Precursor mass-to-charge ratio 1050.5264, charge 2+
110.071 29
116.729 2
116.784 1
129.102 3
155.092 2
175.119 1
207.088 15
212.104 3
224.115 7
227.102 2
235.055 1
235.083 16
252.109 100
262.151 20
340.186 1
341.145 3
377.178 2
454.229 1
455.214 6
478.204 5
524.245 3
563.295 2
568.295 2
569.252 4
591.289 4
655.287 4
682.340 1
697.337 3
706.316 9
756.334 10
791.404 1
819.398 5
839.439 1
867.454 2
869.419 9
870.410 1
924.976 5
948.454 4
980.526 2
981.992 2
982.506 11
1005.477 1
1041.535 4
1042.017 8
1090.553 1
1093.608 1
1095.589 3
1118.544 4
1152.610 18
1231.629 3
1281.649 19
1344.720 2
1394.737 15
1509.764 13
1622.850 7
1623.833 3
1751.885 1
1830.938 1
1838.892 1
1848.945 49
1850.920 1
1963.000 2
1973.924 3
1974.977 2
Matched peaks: y1+ +R = 175.12, y2+ +S = 262.15, y3+ +D = 377.18, y4+ +F = 524.25, y5+ +M = 655.29, y6+ +T = 756.33, y7+ +L = 869.42, y8+ +L = 982.51, y9+ +L = 1095.59, y10+ +G = 1152.61, y11+ +E = 1281.65, y12+ +I = 1394.74, y13+ +D = 1509.76, y14+ +L = 1622.85, y15+ +E = 1751.89, y16+ +P = 1848.95, y16++ = 924.98, y17+ +N = 1963.00, y17++ = 981.99, b2+ +HN = 252.11, b4+ +PE = 478.20, b5+ +L = 591.29, b6+ +D = 706.32, b7+ +I = 819.40, b8+ +E = 948.45, b10+ +GL = 1118.54, b11+ +L = 1231.63, b12+ +L = 1344.72, b16+ = 1838.89, y10-NH3++ = 568.30, y16-H2O+ = 1830.94, b2-NH3+ = 235.08, a2+ = 224.12, a5+ = 563.30, a7+ = 791.40, a10+ = 1090.55, precursor-NH3++ = 1042.02, internal NP = 212.10, internal PE = 227.10, internal PEL = 340.19, internal NPE = 341.15, internal NPEL = 454.23, internal PELD = 455.21, internal PELDIE = 697.34, immonium H = 110.07
Leading candidate: HNPELDIEGLLLTMFDSR
Chance of being right: 99%
Mass error: +1.2 ppm | Explained intensity: 89% | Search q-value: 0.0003 | Protein match: Cobyrinic acid ac-diamide synthase (Celly_0247, F0RH44) | Protein positions: 172-189 | Termini: one end was not made by the enzyme | Residues whose order the peaks leave open: none

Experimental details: Species listed for the study: Cellulophaga lytica and Pseudosulfitobacter pseudonitzschiae. The study examines how coculture on agar affects the proteomes of the marine bacteria Pseudosulfitobacter pseudonitzschiae SW and Cellulophaga lytica PlyA2, which interact through microbial hitchhiking. Monocultures of each strain and cocultures were grown on rich marine agar, with four biological replicate plates per condition, and analysed by label-free shotgun proteomics. Conditions of this sample: material: cells from agar colonies; medium: RMAR agar (1.2% agar). Enzymatic digestion was performed using trypsin. Note that the data were acquired on Orbitrap Exploris 480 with HCD fragmentation.